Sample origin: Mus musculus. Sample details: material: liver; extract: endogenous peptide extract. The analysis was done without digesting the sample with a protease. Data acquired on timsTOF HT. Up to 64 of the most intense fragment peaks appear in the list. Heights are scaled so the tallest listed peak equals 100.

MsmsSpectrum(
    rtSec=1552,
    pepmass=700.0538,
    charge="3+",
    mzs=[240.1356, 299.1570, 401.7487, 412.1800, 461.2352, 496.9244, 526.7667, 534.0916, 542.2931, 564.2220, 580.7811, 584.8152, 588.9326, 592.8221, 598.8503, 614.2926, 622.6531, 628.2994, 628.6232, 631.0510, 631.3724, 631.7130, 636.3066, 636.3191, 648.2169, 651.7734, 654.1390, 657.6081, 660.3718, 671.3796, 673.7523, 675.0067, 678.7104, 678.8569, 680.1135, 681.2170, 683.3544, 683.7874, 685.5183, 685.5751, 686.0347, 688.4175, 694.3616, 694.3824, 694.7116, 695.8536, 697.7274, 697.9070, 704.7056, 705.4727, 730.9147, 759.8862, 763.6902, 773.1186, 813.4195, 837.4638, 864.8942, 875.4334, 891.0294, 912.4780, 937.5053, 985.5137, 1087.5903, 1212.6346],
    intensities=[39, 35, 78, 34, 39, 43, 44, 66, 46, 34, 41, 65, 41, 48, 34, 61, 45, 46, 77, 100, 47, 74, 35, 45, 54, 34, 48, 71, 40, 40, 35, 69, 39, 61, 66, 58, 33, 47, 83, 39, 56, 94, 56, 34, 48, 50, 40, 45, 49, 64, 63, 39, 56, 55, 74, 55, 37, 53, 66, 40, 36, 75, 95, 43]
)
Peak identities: 584.8152 y11-18^2, 660.3718 y6, 694.3616 parent-17^3, 813.4195 b8, 912.4780 b9, 985.5137 y19^2, 1087.5903 y10
Candidate: KANEELAGVVAEVQKNGRVS (high, 90%)
Explained intensity: 13% | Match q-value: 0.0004 | Protein's organism: Mus musculus | Observed mass: 2097.140 Da | Order taken from the database: A2-G8, A11-Q14, K15-S20